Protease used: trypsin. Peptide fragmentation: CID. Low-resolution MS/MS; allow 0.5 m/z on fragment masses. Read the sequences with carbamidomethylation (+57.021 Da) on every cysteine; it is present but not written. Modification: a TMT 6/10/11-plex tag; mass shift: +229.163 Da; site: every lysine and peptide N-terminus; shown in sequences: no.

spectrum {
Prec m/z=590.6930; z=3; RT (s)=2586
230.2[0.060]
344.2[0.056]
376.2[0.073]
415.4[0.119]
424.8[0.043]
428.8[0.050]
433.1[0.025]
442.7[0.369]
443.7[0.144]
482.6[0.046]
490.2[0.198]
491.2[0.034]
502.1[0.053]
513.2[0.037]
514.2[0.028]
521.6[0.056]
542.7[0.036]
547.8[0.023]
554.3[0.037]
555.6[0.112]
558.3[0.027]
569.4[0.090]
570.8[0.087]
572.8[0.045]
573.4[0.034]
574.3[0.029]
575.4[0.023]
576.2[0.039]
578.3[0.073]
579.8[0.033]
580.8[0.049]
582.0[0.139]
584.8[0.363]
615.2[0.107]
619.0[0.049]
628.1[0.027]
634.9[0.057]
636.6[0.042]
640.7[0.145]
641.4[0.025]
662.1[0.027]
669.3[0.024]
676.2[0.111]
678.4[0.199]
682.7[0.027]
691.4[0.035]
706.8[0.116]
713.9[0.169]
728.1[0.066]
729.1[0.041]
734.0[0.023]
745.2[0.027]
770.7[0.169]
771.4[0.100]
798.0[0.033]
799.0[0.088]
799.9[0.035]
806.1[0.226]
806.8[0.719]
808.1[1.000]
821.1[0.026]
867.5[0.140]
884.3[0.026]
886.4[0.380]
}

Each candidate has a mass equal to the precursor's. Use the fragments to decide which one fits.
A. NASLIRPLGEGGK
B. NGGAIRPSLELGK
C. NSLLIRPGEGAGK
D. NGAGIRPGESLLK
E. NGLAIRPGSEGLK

Option A.

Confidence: high
Fragment annotation:
b1: 344.2
y1: 376.2
y2: 433.1
b6++: 442.7
y3: 490.2
b3: 502.1
b8++: 547.8
y9-H2O++: 569.4
y9++: 578.3
precursor-H2O+++: 584.8
b4: 615.2
y10++: 634.9
b10++: 640.7
y5: 676.2
y11++: 678.4
y12++: 713.9
y6-H2O: 771.4
b6: 884.3
y7: 886.4